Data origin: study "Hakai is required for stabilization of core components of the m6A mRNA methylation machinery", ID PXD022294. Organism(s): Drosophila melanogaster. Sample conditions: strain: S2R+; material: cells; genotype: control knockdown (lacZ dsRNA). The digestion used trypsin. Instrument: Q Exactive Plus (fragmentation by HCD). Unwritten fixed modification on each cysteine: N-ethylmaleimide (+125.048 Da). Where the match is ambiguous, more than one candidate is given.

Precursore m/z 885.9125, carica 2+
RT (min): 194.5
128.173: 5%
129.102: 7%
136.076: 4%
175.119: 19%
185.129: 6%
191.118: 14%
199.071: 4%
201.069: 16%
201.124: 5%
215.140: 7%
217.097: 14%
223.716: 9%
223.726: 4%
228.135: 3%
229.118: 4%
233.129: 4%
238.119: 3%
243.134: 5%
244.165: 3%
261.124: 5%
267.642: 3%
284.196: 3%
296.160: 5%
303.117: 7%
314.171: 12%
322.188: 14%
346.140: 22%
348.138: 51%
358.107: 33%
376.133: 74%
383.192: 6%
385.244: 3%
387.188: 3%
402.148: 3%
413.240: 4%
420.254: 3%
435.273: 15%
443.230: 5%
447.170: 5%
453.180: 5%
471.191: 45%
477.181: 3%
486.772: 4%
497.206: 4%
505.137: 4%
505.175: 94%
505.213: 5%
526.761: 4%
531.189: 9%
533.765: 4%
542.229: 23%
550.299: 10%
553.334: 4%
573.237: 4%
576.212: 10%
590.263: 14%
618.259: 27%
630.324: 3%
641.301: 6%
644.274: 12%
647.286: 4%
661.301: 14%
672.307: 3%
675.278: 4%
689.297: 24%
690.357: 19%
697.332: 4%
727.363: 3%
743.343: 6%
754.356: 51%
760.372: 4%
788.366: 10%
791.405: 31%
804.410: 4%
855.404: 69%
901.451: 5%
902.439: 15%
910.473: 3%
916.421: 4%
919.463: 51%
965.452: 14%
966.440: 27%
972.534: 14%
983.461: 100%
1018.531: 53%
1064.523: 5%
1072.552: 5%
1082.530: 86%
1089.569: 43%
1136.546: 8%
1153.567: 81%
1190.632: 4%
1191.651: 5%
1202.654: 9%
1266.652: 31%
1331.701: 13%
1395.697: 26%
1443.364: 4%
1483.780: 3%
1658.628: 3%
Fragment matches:
m/z 175.119: y1
m/z 185.129: int. LA
m/z 201.124: int. DI-28
m/z 215.140: int. EL-28
m/z 228.135: int. VQ
m/z 229.118: int. DI
m/z 243.134: int. EL
m/z 284.196: int. LAV
m/z 296.160: int. ELA-18
m/z 314.171: int. ELA
m/z 322.188: y2
m/z 348.138: a2
m/z 358.107: int. CE
m/z 376.133: b2
m/z 413.240: int. ELAV
m/z 435.273: y3
m/z 453.180: int. CEL-18
m/z 471.191: int. CEL
m/z 477.181: a3
m/z 505.175: b3
m/z 542.229: int. CELA
m/z 550.299: y4
m/z 590.263: a4
m/z 618.259: b4
m/z 661.301: a5
m/z 689.297: b5
m/z 690.357: y6-64
m/z 697.332: y5
m/z 754.356: y6
m/z 760.372: a6
m/z 788.366: b6
m/z 791.405: y7-64
m/z 855.404: y7
m/z 916.421: b7
m/z 919.463: y8-64
m/z 965.452: y8-18
m/z 966.440: y8-17
m/z 983.461: y8
m/z 1018.531: y9-64
m/z 1064.523: y9-18
m/z 1082.530: y9
m/z 1089.569: y10-64
m/z 1136.546: y10-17
m/z 1153.567: y10
m/z 1202.654: y11-64
m/z 1266.652: y11
m/z 1331.701: y12-64
m/z 1395.697: y12
Sequences that fit: {"FCELAVQTGM[Oxidation]DIFR": "near certain"}
PTMs: oxidation on M10; Error: -0.7 ppm; Share of listed intensity explained: 80%; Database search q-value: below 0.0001; Precursor neutral mass: 1769.810 Da